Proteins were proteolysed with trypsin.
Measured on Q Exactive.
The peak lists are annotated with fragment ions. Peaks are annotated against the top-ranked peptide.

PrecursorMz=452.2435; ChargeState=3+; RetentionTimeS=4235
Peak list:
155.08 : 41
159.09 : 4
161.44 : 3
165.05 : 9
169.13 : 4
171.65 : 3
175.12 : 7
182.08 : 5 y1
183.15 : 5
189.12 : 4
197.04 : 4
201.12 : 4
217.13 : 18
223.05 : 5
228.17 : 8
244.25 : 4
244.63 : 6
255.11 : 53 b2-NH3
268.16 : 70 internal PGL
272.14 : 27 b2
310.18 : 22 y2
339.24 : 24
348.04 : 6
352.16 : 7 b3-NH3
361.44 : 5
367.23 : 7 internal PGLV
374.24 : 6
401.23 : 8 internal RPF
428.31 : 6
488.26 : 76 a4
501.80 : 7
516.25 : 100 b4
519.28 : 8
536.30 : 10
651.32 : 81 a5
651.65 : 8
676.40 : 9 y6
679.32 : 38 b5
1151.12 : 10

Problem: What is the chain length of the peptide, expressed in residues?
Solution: Residue count: 11.

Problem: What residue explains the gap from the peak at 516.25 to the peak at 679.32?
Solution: Observed 163.07, residue mass 163.06, matched to tyrosine (Y).

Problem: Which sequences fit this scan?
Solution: {"DRPFYPGLVKY": "near certain"}